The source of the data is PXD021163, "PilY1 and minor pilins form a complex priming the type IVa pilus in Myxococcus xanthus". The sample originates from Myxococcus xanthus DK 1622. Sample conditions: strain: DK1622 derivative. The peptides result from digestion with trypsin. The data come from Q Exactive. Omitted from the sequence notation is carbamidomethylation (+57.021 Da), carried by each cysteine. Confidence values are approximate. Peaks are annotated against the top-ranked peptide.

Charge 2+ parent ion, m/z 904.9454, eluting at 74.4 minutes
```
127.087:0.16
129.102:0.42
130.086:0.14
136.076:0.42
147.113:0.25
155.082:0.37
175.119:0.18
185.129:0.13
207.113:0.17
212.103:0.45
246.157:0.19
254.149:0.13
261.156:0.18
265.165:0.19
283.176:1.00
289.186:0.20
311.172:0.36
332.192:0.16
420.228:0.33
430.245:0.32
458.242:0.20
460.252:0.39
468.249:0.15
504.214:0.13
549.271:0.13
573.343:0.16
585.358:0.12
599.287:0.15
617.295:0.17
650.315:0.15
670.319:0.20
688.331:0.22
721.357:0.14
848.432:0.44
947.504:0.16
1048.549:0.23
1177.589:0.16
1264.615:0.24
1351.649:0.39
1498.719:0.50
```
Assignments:
147.113,y1
261.156,y2
332.192,y3
460.252,y5
573.343,y6
848.432,y9
947.504,y10
1048.549,y11
1177.589,y12
1264.615,y13
1351.649,y14
1498.719,y15
155.082,b2
212.103,b3
311.172,b4
458.242,b5
129.102,y1-H2O
130.086,y1-NH3
127.087,a2
283.176,a4
430.245,a5
254.149,int PGV
Ranking:
1) GPGVFSSETVGSMLGAANK, probability 0.99
PTMs: none; Calculated mass: 1807.8774 Da; Share of listed intensity explained: 67%; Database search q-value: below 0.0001; Source protein: FliP/MopC/SpaP family protein (MXAN_2447, Q1D9K6); Location: 94-112; Organism: Myxococcus xanthus; Order taken from the database: G1-P2, G11-M13, G15-A16